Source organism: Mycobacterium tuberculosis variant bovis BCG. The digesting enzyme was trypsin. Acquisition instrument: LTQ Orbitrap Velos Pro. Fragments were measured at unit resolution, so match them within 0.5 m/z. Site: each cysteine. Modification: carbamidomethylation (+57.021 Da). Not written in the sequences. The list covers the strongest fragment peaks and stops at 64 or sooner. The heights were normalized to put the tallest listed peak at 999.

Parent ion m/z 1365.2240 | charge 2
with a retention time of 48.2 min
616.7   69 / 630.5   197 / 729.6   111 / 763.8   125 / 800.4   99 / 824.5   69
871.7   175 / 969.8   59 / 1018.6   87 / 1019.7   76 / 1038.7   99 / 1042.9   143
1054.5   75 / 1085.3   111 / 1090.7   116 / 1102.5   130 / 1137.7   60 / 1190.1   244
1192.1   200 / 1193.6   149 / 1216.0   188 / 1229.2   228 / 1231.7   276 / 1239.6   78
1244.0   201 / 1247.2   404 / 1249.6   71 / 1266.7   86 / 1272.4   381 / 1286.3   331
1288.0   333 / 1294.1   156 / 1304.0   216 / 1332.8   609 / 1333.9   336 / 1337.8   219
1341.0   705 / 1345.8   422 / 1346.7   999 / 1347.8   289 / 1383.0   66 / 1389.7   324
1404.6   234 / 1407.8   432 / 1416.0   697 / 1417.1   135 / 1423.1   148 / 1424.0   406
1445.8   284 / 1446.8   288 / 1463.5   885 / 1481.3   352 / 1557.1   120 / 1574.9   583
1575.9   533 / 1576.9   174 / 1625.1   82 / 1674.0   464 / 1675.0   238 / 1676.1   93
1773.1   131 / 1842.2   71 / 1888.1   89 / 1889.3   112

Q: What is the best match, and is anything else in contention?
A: EGISVDQLDVVEINEAFAAVALASIR
Assignment confidence: 99%

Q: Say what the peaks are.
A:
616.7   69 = ? / 630.5   197 = y6+ / 729.6   111 = y7+ / 763.8   125 = ? / 800.4   99 = y8+ / 824.5   69 = b8-H2O+
871.7   175 = y9+ / 969.8   59 = ? / 1018.6   87 = y10+ / 1019.7   76 = ? / 1038.7   99 = b10-H2O+ / 1042.9   143 = ?
1054.5   75 = ? / 1085.3   111 = ? / 1090.7   116 = ? / 1102.5   130 = ? / 1137.7   60 = b11-H2O+ / 1190.1   244 = ?
1192.1   200 = ? / 1193.6   149 = ? / 1216.0   188 = y23++ / 1229.2   228 = ? / 1231.7   276 = ? / 1239.6   78 = ?
1244.0   201 = ? / 1247.2   404 = ? / 1249.6   71 = ? / 1266.7   86 = b12-H2O+ / 1272.4   381 = y24++ / 1286.3   331 = ?
1288.0   333 = ? / 1294.1   156 = ? / 1304.0   216 = ? / 1332.8   609 = y13+ / 1333.9   336 = y13+ 13C / 1337.8   219 = ?
1341.0   705 = ? / 1345.8   422 = ? / 1346.7   999 = ? / 1347.8   289 = ? / 1383.0   66 = ? / 1389.7   324 = ?
1404.6   234 = ? / 1407.8   432 = ? / 1416.0   697 = ? / 1417.1   135 = ? / 1423.1   148 = ? / 1424.0   406 = ?
1445.8   284 = y14+ / 1446.8   288 = y14+ 13C / 1463.5   885 = ? / 1481.3   352 = ? / 1557.1   120 = ? / 1574.9   583 = y15+
1575.9   533 = y15+ 13C / 1576.9   174 = ? / 1625.1   82 = ? / 1674.0   464 = y16+ / 1675.0   238 = y16+ 13C / 1676.1   93 = ?
1773.1   131 = y17+ / 1842.2   71 = b17-NH3+ / 1888.1   89 = y18+ / 1889.3   112 = y18+ 13C